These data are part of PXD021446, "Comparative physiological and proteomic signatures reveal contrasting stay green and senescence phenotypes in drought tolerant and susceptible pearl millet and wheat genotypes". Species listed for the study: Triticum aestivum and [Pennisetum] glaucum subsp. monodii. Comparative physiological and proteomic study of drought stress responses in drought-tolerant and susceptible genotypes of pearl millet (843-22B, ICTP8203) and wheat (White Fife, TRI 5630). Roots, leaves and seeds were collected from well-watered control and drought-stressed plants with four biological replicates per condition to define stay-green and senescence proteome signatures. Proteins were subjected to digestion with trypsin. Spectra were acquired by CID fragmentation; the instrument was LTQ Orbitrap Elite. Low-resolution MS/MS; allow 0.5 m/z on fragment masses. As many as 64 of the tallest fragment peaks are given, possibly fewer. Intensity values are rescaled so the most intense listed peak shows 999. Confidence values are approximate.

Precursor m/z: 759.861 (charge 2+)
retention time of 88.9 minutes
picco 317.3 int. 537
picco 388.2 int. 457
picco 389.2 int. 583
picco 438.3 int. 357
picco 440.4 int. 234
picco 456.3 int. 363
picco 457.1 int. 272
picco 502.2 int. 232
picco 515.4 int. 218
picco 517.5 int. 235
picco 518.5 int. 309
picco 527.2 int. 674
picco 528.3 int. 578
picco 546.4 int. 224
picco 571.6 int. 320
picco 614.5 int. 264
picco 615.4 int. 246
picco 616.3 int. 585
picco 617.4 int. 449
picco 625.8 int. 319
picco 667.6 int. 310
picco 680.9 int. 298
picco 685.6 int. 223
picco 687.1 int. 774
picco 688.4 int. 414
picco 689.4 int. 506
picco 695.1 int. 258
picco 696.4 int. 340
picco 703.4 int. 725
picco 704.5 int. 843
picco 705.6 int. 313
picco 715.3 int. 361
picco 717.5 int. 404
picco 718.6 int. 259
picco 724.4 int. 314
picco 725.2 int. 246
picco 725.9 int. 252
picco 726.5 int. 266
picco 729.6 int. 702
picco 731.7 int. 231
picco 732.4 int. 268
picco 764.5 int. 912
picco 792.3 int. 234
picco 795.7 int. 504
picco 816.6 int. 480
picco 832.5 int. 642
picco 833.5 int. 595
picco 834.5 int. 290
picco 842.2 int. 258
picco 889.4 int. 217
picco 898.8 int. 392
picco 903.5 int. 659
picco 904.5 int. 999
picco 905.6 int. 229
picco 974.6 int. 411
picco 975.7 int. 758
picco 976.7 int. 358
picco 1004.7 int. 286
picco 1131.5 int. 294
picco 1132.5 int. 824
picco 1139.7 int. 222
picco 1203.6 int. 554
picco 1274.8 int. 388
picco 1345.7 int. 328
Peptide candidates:
#1 (+42.01)-ASATTAAAEWEAAAR - 0.99
Molecular formula: C64H99N19O24
Calculated monoisotopic mass: 1517.7110 Da
Cleavages seen: 7 of 14
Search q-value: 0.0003
What each peak is: 317.3 = y3+, 388.2 = y4+, 456.3 = b5-H2O+, 517.5 = y5+, 616.3 = b7+, 703.4 = y6+, 816.6 = b9+, 832.5 = y7+, 903.5 = y8+, 974.6 = y9+, 1131.5 = b11+